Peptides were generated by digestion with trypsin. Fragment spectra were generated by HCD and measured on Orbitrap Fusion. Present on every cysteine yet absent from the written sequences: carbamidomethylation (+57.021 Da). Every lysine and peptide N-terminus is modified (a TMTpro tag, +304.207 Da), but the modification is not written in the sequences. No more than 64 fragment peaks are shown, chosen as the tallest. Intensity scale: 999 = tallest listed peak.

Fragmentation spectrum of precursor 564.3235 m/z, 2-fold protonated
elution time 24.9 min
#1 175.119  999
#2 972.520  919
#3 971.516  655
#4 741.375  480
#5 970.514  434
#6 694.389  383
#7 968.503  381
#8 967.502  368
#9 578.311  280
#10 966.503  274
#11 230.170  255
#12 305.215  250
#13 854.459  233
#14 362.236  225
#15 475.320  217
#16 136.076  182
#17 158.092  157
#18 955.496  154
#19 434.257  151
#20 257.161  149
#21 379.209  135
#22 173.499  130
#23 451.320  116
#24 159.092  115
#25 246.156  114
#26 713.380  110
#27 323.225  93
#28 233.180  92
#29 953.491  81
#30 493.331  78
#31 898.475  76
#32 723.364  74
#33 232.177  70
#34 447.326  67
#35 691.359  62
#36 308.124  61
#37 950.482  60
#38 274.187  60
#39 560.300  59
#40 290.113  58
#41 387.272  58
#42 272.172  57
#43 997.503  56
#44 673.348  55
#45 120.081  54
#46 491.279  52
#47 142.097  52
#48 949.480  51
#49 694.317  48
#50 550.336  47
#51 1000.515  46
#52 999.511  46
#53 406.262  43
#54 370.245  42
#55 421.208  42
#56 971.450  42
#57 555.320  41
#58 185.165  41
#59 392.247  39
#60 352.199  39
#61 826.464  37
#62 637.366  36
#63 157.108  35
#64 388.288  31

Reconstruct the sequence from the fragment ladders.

From precursor m/z 564.3235 and charge 2+, the neutral mass comes to 1126.632 Da.

y ions: C-terminus first, starting mass water plus a proton (19.018):
y1 175.119: +156.101 = R
y2 274.187: +99.068 = V
y3 387.272: +113.085 = L/I
y4 550.336: +163.064 = Y
y5 637.366: +87.030 = S
y6 694.389: +57.023 = G
MH+ - last y ion: 433.25 = E with the terminal +304.21

The b ladder begins at 1.007 (a proton) and is read from the N-terminus:
b1 434.257: +433.250 = E with the terminal +304.21
b2 491.279: +57.022 = G
b3 578.311: +87.032 = S
b4 741.375: +163.064 = Y
b5 854.459: +113.084 = L/I
Last b ion to whole peptide (MH+, less water): 255.17 = maybe R + V; order not shown

Result: EGSYLVR, 1126.631 Da (calculated). The mass differences alone cannot distinguish L from I.

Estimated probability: 99%
Assigned peaks:
175.119 y1
274.187 y2
387.272 y3
550.336 y4
637.366 y5
694.389 y6
434.257 b1
491.279 b2
578.311 b3
741.375 b4
854.459 b5
157.108 y1-H2O
158.092 y1-NH3
257.161 y2-NH3
370.245 y3-NH3
560.300 b3-H2O
723.364 b4-H2O
406.262 a1
713.380 a4
826.464 a5
555.320 p-H2O²⁺
290.113 int GSY-H2O
308.124 int GSY
421.208 int GSYL
136.076 Imm-Y
305.215 whole tag